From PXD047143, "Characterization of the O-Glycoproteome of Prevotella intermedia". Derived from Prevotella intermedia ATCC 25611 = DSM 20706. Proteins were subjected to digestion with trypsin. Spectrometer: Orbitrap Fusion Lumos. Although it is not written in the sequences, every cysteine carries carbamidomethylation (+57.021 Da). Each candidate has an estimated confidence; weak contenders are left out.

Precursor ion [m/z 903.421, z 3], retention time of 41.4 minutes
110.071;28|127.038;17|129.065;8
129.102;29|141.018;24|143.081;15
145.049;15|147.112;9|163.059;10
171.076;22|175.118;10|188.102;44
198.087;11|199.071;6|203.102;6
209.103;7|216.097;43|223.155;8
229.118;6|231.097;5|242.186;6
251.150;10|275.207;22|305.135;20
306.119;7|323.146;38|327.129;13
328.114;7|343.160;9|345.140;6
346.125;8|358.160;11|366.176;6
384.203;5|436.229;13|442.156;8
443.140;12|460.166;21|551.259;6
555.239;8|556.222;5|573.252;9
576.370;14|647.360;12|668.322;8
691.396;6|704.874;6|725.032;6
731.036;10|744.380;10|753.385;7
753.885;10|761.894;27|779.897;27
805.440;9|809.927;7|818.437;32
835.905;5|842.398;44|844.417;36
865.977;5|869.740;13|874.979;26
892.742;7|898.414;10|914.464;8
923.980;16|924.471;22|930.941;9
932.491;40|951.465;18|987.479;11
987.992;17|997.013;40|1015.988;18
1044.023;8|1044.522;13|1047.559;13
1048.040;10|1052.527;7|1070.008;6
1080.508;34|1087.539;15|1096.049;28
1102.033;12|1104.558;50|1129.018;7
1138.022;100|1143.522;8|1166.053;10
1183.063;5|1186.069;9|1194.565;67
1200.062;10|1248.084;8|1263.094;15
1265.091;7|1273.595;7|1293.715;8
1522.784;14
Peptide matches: {"NAHPEEEVDEAPFRYPGPNPWTR": 0.90}
Elemental formula: C121H170N34O38
Cleavages seen: 10 of 22
Measured neutral mass: 2707.241 Da
Stretches of unproven order: N1-H3, P4-E5, V8-D9, P12-R14, P16-T22
Labelled peaks: 175.118: y1, 924.471: y8, 1087.539: y9, 744.380: y12(2+), 779.897: y13(2+), 844.417: y14(2+), 951.465: y16(2+), 1015.988: y17(2+), 1080.508: y18(2+), 323.146: b3, 835.905: y14-17(2+), 305.135: b3-18, 306.119: b3-17, 110.071: imm H